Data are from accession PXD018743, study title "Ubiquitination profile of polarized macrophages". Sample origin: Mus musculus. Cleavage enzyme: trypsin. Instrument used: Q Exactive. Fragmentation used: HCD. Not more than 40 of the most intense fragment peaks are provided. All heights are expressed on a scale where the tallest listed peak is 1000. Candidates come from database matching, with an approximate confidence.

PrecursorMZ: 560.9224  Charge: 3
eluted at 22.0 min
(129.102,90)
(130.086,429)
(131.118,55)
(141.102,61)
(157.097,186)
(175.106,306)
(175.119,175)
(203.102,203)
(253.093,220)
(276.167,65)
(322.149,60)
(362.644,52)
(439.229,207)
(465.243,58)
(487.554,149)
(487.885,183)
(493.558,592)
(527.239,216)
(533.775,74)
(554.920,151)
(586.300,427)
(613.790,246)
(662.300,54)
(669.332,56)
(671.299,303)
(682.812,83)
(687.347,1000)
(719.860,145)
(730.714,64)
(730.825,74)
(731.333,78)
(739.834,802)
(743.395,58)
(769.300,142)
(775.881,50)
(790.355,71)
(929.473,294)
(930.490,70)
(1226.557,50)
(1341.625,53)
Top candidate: TTHDC(+57.02)HK(+114.04)TFYTR - very strong, 99%
Modifications: carbamidomethylation on C5 and a diglycine remnant of ubiquitin on K7
Share of listed intensity explained: 76%
Protein's organism: Mus musculus
Precursor neutral mass: 1679.745 Da
Stretches of unproven order: none
Matched peaks: [(687.347, "y5"), (739.834, "y10(2+)"), (493.558, "y10(3+)"), (586.300, "y4"), (175.106, "a2"), (671.299, "y9(2+)"), (929.473, "y6"), (613.790, "y8(2+)"), (253.093, "internal HD"), (527.239, "y11(3+)"), (439.229, "y3"), (203.102, "b2"), (175.119, "y1"), (554.920, "p-18(3+)"), (731.333, "y10-18(2+) 13C"), (533.775, "y7(2+)"), (730.825, "y10-18(2+)"), (790.355, "y11(2+)"), (276.167, "y2"), (322.149, "b3-18"), (465.243, "y6(2+)"), (669.332, "y5-18"), (662.300, "y9-18(2+)"), (1226.557, "y8")]